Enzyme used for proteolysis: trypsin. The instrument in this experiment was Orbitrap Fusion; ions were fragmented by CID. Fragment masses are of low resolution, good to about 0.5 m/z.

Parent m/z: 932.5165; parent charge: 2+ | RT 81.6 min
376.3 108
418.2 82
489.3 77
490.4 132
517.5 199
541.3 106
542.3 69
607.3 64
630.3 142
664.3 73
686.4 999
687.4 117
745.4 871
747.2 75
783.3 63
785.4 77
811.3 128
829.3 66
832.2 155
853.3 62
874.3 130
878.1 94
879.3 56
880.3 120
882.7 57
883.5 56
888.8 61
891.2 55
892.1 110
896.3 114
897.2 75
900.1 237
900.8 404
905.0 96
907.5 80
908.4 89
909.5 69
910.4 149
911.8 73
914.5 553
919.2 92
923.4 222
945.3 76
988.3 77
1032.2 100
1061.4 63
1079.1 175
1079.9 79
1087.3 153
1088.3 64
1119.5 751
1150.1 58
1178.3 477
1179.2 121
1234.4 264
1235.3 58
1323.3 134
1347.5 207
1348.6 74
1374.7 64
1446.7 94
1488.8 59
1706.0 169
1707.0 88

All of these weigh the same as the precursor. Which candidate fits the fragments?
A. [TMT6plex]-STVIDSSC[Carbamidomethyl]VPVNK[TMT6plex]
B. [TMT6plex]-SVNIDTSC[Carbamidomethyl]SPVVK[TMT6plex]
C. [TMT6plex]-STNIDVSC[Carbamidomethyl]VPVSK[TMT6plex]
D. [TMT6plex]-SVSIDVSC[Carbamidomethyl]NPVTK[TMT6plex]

Answer: A
Per candidate, the matched b and y ions number 20 for A, 2 for B, 4 for C and 3 for D.

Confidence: almost certain
Ion assignments: y4 at 686.4; b5 at 745.4; y8 at 1119.5; b9 at 1178.3; y9 at 1234.4; precursor-H2O++ at 923.4; y10 at 1347.5; b3 at 517.5; b6 at 832.2; b4 at 630.3; y2 at 490.4; b9 M+1 at 1179.2; y4 M+1 at 687.4; y1 at 376.3; y11 at 1446.7; b7 at 919.2; b2 at 418.2; y5 at 785.4; a3 at 489.3; y6 at 945.3; y10 M+1 at 1348.6; b11 at 1374.7; b8-H2O at 1061.4; b12 at 1488.8; y9 M+1 at 1235.3